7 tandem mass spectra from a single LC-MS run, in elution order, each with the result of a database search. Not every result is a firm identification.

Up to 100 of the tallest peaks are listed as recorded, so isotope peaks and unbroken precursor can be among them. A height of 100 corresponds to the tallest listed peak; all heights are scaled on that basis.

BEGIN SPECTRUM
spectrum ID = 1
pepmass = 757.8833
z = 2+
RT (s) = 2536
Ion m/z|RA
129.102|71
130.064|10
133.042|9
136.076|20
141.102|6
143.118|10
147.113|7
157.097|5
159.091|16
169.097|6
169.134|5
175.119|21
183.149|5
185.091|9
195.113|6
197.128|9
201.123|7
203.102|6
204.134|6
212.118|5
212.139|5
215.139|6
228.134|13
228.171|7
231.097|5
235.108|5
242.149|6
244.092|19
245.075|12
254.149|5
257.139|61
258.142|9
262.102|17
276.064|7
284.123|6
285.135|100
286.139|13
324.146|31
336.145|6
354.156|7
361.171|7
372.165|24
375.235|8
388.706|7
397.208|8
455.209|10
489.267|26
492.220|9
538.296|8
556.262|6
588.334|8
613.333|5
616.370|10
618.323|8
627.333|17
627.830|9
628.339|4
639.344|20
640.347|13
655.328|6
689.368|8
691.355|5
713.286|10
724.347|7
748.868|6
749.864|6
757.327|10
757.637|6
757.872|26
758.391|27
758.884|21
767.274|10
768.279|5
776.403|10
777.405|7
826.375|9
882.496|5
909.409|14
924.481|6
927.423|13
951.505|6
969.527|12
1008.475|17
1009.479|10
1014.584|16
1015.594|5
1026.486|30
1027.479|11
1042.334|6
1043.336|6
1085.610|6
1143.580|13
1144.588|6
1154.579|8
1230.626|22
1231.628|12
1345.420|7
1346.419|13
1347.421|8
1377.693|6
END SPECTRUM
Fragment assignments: 157.10 int(SP-CO), 185.09 int(SP), 197.13 int(LT-H2O), 201.12 int(TV), 215.14 int(LT), 228.13 int(VQ), 228.17 int(VK), 235.11 int(FS), 244.09 y2-H2O, 245.08 y2-NH3, 257.14 a2, 258.14 a2+i, 262.10 y2, 285.14 b2, 286.14 b2+i, 354.16 b3-H2O, 361.17 y3, 372.17 b3, 455.21 b8-H2O^2, 489.27 y4, 556.26 int(PEDLT), 588.33 y5, 618.32 b11-H2O^2, 627.33 b11^2, 627.83 b11^2+i, 655.33 int(PEDLTV), 689.37 y6, 691.36 b12^2, 713.29 b6, 748.87 precursor-H2O^2, 757.87 precursor^2, 826.38 b7, 909.41 b8-H2O, 927.42 b8, 1008.48 b9-H2O, 1009.48 b9-H2O+i, 1026.49 b9, 1143.58 y10, 1144.59 y10+i, 1154.58 b10, 1230.63 y11, 1231.63 y11+i, 1377.69 y12
Peptide: HFSPEDLTVKVQD - firm, 99%
Modifications: none
Elemental formula: C67H103N17O23
Mass error: +7.1 ppm
Intensity explained: 52%

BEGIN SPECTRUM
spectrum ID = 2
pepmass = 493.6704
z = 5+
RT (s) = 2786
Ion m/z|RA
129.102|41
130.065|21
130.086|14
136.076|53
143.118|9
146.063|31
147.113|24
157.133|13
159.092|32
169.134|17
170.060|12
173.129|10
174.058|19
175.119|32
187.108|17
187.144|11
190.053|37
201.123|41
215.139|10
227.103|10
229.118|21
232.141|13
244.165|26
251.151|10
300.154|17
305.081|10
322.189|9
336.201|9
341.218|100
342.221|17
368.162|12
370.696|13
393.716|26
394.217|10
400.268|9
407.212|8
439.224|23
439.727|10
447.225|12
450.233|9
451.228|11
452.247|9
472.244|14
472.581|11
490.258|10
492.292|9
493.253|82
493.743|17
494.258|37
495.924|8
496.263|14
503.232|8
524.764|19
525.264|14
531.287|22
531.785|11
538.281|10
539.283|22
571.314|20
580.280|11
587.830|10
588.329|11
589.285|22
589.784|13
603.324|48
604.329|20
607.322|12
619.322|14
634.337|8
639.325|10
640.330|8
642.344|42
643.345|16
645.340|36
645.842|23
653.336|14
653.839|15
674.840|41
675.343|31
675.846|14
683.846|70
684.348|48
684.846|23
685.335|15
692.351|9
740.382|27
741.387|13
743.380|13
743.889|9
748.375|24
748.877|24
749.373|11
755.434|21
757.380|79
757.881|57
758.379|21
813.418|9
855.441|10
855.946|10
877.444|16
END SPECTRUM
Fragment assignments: 129.10 y1-H2O, 130.09 y1-NH3, 147.11 y1, 159.09 immonium W, 244.17 y2, 300.15 int(LEG), 341.22 y3, 342.22 y3+i, 452.25 y4-H2O, 490.26 precursor-NH3^5, 571.31 y5, 642.34 y6, 643.35 y6+i, 674.84 b11-H2O^2, 675.34 b11-H2O^2+i, 675.85 b11-H2O^2+2i, 683.85 b11^2, 684.35 b11^2+i, 684.85 b11^2+2i, 748.38 b12-H2O^2, 748.88 b12-H2O^2+i, 749.37 b12-H2O^2+2i, 755.43 y7, 757.38 b12^2, 757.88 b12^2+i, 758.38 b12^2+2i, 855.44 b14^2, 855.95 b14^2+i
Peptide: LRDKQWH[Oxidation]LEGSFPVLATEPPK - speculative, 20%; or LRDKQW[Oxidation]HLEGSFPVLATEPPK - speculative, 15%
These differ only in where the modification sits.

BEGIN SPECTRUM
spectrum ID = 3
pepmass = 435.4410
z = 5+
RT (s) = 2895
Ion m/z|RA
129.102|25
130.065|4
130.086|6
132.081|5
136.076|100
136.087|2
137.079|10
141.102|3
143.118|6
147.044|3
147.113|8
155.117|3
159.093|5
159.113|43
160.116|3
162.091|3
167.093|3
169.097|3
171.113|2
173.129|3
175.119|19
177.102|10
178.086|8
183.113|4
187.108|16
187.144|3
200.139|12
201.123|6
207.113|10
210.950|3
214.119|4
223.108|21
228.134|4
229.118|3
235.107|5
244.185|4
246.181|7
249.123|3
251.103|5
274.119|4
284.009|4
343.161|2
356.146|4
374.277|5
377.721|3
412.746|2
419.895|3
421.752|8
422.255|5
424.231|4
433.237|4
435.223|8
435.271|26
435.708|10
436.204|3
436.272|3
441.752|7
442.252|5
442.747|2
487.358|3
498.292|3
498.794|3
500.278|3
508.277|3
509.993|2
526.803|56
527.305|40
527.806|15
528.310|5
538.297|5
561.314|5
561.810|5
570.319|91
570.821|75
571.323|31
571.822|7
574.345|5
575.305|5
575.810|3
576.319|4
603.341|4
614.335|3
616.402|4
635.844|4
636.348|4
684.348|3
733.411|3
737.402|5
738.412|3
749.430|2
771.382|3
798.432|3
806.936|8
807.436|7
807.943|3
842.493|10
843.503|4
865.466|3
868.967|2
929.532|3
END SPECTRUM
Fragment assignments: 129.10 y1-H2O, 130.09 y1-NH3, 147.11 y1, 207.11 a2, 235.11 b2, 244.19 y4^2, 246.18 y2, 374.28 y3, 412.75 y7-H2O^2, 421.75 y7^2, 422.26 y7^2+i, 424.23 y10^3, 487.36 y4, 538.30 y13^3, 616.40 y5, 635.84 y10^2, 636.35 y10^2+i, 749.43 y12^2, 798.43 y13-NH3^2, 806.94 y13^2, 807.44 y13^2+i, 807.94 y13^2+2i, 842.49 y7, 843.50 y7+i, 929.53 y8
Peptide: FSVNLDVKH[Carbamidomethyl]FSPEELKVK - fair, 70%; or FSVNLDVK[Carbamidomethyl]HFSPEELKVK - speculative, 5%
These differ only in where the modification sits.

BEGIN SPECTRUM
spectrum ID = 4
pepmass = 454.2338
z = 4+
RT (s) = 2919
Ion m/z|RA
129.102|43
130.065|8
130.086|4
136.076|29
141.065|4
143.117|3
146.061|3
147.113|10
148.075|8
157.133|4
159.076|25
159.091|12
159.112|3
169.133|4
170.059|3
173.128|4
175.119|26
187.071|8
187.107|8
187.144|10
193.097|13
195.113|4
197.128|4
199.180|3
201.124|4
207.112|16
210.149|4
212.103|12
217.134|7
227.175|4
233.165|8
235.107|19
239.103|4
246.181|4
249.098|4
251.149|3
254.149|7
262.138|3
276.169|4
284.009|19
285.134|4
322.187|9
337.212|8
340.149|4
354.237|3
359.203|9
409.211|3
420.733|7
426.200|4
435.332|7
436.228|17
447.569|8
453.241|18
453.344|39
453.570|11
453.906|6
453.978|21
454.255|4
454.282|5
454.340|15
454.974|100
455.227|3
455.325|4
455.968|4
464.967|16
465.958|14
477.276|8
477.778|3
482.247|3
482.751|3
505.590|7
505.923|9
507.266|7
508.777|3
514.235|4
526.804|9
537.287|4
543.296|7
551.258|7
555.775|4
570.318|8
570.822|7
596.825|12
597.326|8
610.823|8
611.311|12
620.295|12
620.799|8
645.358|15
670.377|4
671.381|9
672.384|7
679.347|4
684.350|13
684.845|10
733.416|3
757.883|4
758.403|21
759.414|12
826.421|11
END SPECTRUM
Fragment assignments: 159.08 a2, 175.12 y1, 187.07 b2, 436.23 y3, 482.25 y7^2, 482.75 y7^2+i, 505.59 y11^3, 505.92 y11^3+i, 551.26 y4, 555.78 y8^2, 620.30 y9^2, 620.80 y9^2+i, 679.35 y5, 684.35 y10^2, 757.88 y11^2, 826.42 y6
Peptide: DAIFKQ[Deamidated]FHFKDFNR - firm, 98%
Modifications: deamidation on Q6
Elemental formula: C86H120N22O22
Mass error: +6.2 ppm
Intensity explained: 16%

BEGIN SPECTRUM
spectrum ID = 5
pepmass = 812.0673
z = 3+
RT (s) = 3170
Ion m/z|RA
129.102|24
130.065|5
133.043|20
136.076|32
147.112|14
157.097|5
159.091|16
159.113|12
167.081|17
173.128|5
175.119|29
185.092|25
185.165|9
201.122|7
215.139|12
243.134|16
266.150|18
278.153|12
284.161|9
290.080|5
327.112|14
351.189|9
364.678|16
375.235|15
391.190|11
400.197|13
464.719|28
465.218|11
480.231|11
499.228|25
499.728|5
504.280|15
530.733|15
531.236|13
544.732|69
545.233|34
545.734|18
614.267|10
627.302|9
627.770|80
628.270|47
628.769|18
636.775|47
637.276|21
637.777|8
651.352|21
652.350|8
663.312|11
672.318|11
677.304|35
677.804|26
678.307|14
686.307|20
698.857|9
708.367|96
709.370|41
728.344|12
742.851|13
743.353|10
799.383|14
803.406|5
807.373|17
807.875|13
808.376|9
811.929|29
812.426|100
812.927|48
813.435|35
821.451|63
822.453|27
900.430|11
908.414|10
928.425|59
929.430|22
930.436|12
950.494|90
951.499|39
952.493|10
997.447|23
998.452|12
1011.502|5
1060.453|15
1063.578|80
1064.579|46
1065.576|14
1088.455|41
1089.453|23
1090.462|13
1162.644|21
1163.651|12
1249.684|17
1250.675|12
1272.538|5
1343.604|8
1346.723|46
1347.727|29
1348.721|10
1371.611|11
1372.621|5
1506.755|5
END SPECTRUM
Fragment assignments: 133.04 immonium C(cam), 157.10 int(PS-CO), 167.08 int(PS-H2O), 173.13 int(TV-CO), 175.12 y1, 185.09 int(PS), 201.12 int(TV), 215.14 int(LE-CO), 243.13 int(LE), 266.15 int(PSV-H2O), 284.16 int(PSV), 290.08 int(EC[Carbamidomethyl]), 351.19 b2, 364.68 b5^2, 375.24 y3, 391.19 b6-H2O^2, 400.20 b6^2, 464.72 b7^2, 465.22 b7^2+i, 480.23 b3, 504.28 y4, 544.73 b8^2, 545.23 b8^2+i, 545.73 b8^2+2i, 627.30 b4, 627.77 b10-H2O^2, 628.27 b10-H2O^2+i, 628.77 b10-H2O^2+2i, 636.78 b10^2, 637.28 b10^2+i, 637.78 b10^2+2i, 651.35 y5, 652.35 y5+i, 677.30 b11-H2O^2, 677.80 b11-H2O^2+i, 678.31 b11-H2O^2+2i, 686.31 b11^2, 708.37 y6, 709.37 y6+i, 728.34 b5, 742.85 b12^2, 743.35 b12^2+i, 799.38 b6, 807.37 b13^2, 807.88 b13^2+i, 808.38 b13^2+2i, 821.45 y7, 822.45 y7+i, 900.43 a7, 928.43 b7, 929.43 b7+i, 930.44 b7+2i, 950.49 y8, 951.50 y8+i, 1063.58 y9, 1064.58 y9+i, 1065.58 y9+2i, 1088.46 b8, 1089.45 b8+i, 1090.46 b8+2i, 1162.64 y10, 1163.65 y10+i, 1249.68 y11, 1272.54 b10, 1346.72 y12, 1347.73 y12+i, 1348.72 y12+2i, 1371.61 b11, 1372.62 b11+i, 1506.76 y13
Peptide: RH[Carbamidomethyl]EFTAEC[Carbamidomethyl]PSVLELGFETVR - tentative, 40%; or [Carbamidomethyl]-RHEFTAEC[Carbamidomethyl]PSVLELGFETVR - speculative, 30%
These differ only in where the modification sits.

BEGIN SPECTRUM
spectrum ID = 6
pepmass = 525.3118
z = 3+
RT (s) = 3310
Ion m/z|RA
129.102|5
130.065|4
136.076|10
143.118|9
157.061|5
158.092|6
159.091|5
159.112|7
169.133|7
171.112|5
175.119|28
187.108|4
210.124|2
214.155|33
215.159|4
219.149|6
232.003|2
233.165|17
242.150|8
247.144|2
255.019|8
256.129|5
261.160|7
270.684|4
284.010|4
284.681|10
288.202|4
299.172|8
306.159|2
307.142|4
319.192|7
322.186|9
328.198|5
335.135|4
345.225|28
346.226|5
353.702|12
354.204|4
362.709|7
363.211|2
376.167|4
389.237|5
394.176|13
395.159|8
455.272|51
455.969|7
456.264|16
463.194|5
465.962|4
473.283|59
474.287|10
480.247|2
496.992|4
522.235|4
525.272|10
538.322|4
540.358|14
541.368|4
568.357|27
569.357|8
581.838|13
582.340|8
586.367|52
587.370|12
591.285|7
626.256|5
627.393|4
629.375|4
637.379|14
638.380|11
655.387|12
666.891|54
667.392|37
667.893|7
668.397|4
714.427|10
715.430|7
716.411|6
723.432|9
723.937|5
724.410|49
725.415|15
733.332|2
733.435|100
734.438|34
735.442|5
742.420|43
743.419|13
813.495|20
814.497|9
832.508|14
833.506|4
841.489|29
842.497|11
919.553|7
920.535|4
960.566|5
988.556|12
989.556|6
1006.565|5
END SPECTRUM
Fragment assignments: 143.12 int(LG-CO), 158.09 y1-NH3, 159.11 int(SV-CO), 171.11 int(LG), 175.12 y1, 187.11 int(SV), 214.16 int(LQ-CO), 215.16 int(LQ-CO)+i, 219.15 int(VF-CO), 233.17 int(FL-CO), 242.15 int(LQ), 247.14 int(VF), 261.16 int(FL), 284.68 b5^2, 288.20 y2, 299.17 int(LQG), 319.19 b6-H2O^2, 328.20 b6^2, 345.23 y3, 346.23 y3+i, 362.71 b7-H2O^2, 363.21 b7-H2O^2+i, 455.27 b4, 473.28 y4, 474.29 y4+i, 540.36 a5, 568.36 b5, 569.36 b5+i, 586.37 y5, 587.37 y5+i, 627.39 a6, 637.38 b6-H2O, 638.38 b6-H2O+i, 655.39 b6, 714.43 a7, 715.43 a7+i, 716.41 y6-NH3, 724.41 b7-H2O, 725.42 b7-H2O+i, 733.44 y6, 734.44 y6+i, 735.44 y6+2i, 742.42 b7, 743.42 b7+i, 813.50 a8, 814.50 a8+i, 832.51 y7, 833.51 y7+i, 841.49 b8, 842.50 b8+i, 960.57 a9, 988.56 b9, 989.56 b9+i, 1006.57 y9
Peptide: [Carbamidomethyl]-RALGISSVFLQGLR - fair, 70%

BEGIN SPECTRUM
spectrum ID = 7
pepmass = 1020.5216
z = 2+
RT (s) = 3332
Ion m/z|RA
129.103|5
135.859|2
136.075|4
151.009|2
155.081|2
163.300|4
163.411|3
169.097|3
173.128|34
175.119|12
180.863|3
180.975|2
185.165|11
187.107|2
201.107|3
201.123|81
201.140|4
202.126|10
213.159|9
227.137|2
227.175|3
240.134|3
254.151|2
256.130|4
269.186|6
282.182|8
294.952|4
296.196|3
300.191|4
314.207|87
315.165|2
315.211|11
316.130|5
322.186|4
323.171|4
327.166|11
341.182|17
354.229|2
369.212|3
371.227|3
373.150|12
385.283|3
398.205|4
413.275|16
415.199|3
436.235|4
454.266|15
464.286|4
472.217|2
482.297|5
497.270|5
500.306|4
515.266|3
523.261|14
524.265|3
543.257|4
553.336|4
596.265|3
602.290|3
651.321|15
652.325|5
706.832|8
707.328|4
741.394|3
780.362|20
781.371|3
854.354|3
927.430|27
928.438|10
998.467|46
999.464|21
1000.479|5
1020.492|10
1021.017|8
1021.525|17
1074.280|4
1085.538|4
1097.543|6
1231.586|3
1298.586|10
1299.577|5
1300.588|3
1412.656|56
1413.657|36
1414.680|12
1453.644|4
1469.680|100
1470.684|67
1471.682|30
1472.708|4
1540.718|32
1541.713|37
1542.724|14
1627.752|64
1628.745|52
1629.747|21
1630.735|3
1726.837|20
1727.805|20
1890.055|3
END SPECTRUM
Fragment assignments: 155.08 int(GP), 169.10 int(VS-H2O), 173.13 a2, 175.12 y1, 185.17 int(IV-CO), 187.11 int(VS), 201.12 b2, 202.13 b2+i, 213.16 int(IV), 227.18 int(II), 282.18 int(IVS-H2O), 296.20 b3-H2O, 300.19 int(IVS), 314.21 b3, 315.17 int(VSAG), 315.21 b3+i, 316.13 int(PW[Dioxidation]), 322.19 y2, 371.23 int(IVSA), 373.15 int(GPW[Dioxidation]), 385.28 a4, 413.28 b4, 415.20 int(PW[Dioxidation]V), 472.22 int(GPW[Dioxidation]V), 482.30 b5-H2O, 500.31 b5, 523.26 y4, 524.27 y4+i, 553.34 b6-H2O, 651.32 y5, 652.33 y5+i, 706.83 y11^2, 707.33 y11^2+i, 780.36 y6, 781.37 y6+i, 927.43 y7, 928.44 y7+i, 998.47 y8, 999.46 y8+i, 1097.54 y9, 1298.59 y10-NH3, 1412.66 y11, 1413.66 y11+i, 1469.68 y12, 1470.68 y12+i, 1471.68 y12+2i, 1540.72 y13, 1541.71 y13+i, 1542.72 y13+2i, 1627.75 y14, 1628.75 y14+i, 1629.75 y14+2i
Peptide: SIIVSAGPW[Dioxidation]VAFEQSNFR - good, 90%
Modifications: dioxidation on W9
Elemental formula: C93H138N24O28
Mass error: +8.5 ppm
Intensity explained: 80%

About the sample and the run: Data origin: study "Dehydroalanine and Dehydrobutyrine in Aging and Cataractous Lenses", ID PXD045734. Sample from Homo sapiens. Sample details: material: lens fiber cells; extract: urea-insoluble fraction; lens region: cortex. Enzyme: trypsin. Which instrument and fragmentation? Q Exactive and HCD.